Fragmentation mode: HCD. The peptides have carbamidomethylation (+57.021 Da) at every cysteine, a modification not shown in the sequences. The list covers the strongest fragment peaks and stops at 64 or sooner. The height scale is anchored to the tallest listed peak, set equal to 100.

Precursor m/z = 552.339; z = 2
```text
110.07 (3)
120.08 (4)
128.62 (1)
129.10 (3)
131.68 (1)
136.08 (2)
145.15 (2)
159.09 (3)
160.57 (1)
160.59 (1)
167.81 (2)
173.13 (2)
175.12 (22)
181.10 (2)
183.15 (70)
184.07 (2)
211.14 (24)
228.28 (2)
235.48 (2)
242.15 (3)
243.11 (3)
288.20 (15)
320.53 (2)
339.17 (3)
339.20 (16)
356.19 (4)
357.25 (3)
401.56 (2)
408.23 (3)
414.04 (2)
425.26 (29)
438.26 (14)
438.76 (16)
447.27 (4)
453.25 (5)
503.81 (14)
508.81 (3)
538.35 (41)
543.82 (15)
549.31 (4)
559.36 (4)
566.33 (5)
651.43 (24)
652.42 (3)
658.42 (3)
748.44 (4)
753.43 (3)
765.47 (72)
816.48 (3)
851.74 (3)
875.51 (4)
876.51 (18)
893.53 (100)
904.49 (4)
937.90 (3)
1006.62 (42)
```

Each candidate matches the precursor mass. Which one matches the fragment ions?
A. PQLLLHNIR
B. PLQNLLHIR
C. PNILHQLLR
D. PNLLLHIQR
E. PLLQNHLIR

Result: B, PLQNLLHIR.

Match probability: 0.99
Labelled peaks:
- immonium H, 110.07
- y1, 175.12
- a2, 183.15
- b2, 211.14
- internal LQ, 242.15
- internal QN, 243.11
- y2, 288.20
- b3, 339.20
- internal LQN, 356.19
- y3-17, 408.23
- y3, 425.26
- y7-17(2+), 438.76
- y7(2+), 447.27
- b4, 453.25
- y8(2+), 503.81
- y4, 538.35
- prec-17(2+), 543.82
- b5-17, 549.31
- b5, 566.33
- y5, 651.43
- y6-17, 748.44
- y6, 765.47
- b7, 816.48
- y7-17, 876.51
- y7, 893.53
- y8, 1006.62